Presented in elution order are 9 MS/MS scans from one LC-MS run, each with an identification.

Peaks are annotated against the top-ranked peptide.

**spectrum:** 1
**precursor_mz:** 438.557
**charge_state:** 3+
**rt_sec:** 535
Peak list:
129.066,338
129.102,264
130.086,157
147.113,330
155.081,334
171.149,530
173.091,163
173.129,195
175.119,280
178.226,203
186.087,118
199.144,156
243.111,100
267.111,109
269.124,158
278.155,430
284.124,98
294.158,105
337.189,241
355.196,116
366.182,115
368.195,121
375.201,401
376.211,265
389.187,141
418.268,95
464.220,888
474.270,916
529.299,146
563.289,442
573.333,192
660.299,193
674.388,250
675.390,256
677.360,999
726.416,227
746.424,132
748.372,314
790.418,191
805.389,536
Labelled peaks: 147.113 y1+, 418.268 y4+, 790.418 y7+, 129.102 y1-H2O+, 130.086 y1-NH3+, 529.299 y5-NH3+, 726.416 y7-CH4SO+
Candidates:
#1 TGVHEPM[Oxidation]QTGLK [90%]

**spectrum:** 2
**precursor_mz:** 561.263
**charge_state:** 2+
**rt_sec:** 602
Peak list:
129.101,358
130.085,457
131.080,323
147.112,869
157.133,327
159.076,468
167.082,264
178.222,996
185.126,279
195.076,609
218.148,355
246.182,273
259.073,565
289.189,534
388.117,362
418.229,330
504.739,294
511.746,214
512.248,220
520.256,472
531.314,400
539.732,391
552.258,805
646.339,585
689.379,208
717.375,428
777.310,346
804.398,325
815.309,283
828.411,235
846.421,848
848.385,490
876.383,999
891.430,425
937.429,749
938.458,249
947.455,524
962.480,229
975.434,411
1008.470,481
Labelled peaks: 147.112 y1+, 218.148 y2+, 289.189 y3+, 418.229 y4+, 531.314 y5+, 646.339 y6+, 717.375 y7+, 846.421 y8+, 129.101 y1-H2O+, 130.085 y1-NH3+, 828.411 y8-H2O+, 975.434 y9-H2O+, 259.073 b2-NH3+, 388.117 b3-NH3+, 552.258 p-H2O++
Candidates:
#1 QM[Oxidation]EADLEAAK [99%]

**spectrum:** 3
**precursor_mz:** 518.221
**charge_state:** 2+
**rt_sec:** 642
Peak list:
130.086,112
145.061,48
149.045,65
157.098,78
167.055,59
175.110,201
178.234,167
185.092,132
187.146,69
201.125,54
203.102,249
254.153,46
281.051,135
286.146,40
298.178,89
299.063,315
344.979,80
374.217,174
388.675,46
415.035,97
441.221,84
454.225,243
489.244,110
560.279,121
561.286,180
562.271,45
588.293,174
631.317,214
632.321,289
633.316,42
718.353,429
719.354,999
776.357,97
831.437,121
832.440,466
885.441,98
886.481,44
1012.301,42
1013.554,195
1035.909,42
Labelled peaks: 441.221 y3+, 588.293 y4+, 776.357 y6+, 388.675 y6++, 145.061 b2+, 286.146 y2-H2O+
Candidates:
#1 SGDGMFHER [90%]

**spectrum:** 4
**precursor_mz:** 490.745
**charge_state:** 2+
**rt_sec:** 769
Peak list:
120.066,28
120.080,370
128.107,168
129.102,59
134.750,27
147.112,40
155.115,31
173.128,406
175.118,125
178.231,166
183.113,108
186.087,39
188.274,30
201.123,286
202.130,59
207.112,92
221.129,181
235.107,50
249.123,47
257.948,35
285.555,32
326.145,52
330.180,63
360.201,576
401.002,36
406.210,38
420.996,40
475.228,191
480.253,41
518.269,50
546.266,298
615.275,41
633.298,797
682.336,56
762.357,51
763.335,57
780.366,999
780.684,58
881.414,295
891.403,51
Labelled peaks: 175.118 y1+, 360.201 y3+, 475.228 y4+, 546.266 y5+, 633.298 y6+, 780.366 y7+, 881.414 y8+, 201.123 b2+, 762.357 y7-H2O+, 763.335 y7-NH3+, 183.113 b2-H2O+, 330.180 b3-H2O+, 173.128 a2+, 186.087 int(GQ), 207.112 int(FS-CO), 221.129 int(TF-CO), 235.107 int(FS), 249.123 int(TF), 120.080 imm. F
Candidates:
#1 VTFSADGQR [99%]

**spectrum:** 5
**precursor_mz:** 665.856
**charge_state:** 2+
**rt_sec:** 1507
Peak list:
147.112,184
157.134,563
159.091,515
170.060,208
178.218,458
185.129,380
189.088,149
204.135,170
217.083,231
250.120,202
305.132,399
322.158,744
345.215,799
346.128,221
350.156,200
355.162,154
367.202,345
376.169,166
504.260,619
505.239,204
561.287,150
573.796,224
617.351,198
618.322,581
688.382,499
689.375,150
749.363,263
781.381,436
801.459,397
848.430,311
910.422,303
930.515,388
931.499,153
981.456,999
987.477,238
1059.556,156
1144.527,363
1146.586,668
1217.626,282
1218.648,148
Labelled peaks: 147.112 y1+, 204.135 y2+, 367.202 y3+, 504.260 y4+, 617.351 y5+, 688.382 y6+, 801.459 y7+, 930.515 y8+, 1059.556 y9+, 1146.586 y10+, 573.796 y10++, 1217.626 y11+, 185.129 b2+, 157.134 a2+, 346.128 int(SEE)
Candidates:
#1 LASEELAIHYGK [99%]

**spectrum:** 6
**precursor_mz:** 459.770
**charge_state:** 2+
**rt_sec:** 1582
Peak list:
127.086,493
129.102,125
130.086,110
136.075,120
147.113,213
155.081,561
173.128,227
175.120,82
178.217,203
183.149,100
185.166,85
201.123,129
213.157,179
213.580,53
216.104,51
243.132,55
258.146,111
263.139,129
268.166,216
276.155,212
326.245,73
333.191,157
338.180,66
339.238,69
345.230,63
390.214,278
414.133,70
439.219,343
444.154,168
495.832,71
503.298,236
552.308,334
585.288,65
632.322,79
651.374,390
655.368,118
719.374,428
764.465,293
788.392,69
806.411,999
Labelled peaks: 147.113 y1+, 276.155 y2+, 439.219 y3+, 552.308 y4+, 651.374 y5+, 764.465 y6+, 155.081 b2+, 268.166 b3+, 129.102 y1-H2O+, 130.086 y1-NH3+, 258.146 y2-H2O+, 127.086 a2+, 326.245 int(LVI), 136.075 imm. Y
Candidates:
#1 GPLVIYEK [99%]

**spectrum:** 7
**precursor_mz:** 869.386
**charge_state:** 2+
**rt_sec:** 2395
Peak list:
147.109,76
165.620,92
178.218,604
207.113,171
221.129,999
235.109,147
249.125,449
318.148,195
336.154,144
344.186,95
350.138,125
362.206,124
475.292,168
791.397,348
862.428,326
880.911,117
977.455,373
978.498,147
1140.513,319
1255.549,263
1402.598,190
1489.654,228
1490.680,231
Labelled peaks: 362.206 y3+, 475.292 y4+, 1402.598 y13+, 1489.654 y14+, 249.125 b2+, 336.154 b3+, 318.148 b3-H2O+, 221.129 a2+, 207.113 int(FS-CO), 235.109 int(FS), 350.138 int(YDA)
Candidates:
#1 TFSYDYDAGAGDLTNK [90%]

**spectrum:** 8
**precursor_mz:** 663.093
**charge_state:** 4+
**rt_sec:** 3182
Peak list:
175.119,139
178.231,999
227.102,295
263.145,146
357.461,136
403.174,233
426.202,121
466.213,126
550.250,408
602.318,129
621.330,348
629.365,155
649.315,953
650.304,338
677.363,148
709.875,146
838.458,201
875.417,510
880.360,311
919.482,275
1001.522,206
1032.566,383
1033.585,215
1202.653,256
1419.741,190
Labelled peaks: 677.363 y6+, 919.482 y8+, 1032.566 y9+, 1202.653 y11+, 709.875 y13++, 838.458 y16++, 403.174 b3+, 550.250 b4+, 649.315 b5+, 875.417 b7+, 227.102 int(PE)
Candidates:
#1 RMDFVPEVSAVDTGIIEIDADTKK [90%]

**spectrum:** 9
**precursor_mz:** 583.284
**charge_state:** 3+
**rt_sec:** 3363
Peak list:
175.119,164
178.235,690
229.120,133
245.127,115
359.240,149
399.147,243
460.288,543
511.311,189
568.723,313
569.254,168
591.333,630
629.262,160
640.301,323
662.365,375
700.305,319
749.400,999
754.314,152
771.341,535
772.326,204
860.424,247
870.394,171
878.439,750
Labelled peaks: 175.119 y1+, 359.240 y3+, 460.288 y4+, 591.333 y5+, 662.365 y6+, 749.400 y7+, 878.439 y8+, 629.262 b6+, 700.305 b7+, 771.341 b8+, 870.394 b9+, 860.424 y8-H2O+, 229.120 int(VE), 569.254 int(PADDVA)
Candidates:
#1 MPADDVAAVESAMTALR [99%]

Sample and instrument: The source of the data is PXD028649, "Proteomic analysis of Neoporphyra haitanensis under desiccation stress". Taxon: Pyropia haitanensis. Sample details: material: thalli; treatment: hydrated (control). For digestion, trypsin was used. Fragment spectra were generated by HCD and measured on Orbitrap Fusion Lumos.